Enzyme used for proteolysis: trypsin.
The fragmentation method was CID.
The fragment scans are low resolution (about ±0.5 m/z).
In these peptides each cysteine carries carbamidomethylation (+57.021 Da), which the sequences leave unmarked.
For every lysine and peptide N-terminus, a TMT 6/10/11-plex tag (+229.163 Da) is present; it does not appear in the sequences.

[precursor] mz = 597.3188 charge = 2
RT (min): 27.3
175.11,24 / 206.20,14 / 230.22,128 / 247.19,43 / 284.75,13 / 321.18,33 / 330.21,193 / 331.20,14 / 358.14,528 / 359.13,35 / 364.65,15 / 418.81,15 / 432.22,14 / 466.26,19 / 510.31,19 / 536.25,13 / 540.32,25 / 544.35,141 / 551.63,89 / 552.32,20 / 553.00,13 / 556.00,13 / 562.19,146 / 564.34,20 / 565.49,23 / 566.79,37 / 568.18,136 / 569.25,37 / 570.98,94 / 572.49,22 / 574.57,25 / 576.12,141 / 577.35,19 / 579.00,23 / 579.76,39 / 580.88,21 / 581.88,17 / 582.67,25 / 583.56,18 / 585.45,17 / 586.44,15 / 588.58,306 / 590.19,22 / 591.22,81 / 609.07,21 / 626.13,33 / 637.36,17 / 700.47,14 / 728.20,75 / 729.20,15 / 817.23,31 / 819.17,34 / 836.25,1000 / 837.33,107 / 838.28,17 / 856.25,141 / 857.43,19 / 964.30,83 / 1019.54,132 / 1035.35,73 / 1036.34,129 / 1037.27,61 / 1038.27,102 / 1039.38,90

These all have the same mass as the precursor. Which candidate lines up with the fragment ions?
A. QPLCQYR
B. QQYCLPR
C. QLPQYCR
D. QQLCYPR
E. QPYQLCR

It is A, QPLCQYR.

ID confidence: 98%
Explained peaks: 175.11: y1; 330.21: a1; 358.14: b1; 359.13: b1 isotope; 540.32: a3; 568.18: b3; 569.25: b3 isotope; 588.58: precursor-H2O^2; 609.07: y4-NH3; 626.13: y4; 728.20: b4; 729.20: b4 isotope; 819.17: y6-NH3; 836.25: y6; 837.33: y6 isotope; 856.25: b5; 857.43: b5 isotope; 1019.54: b6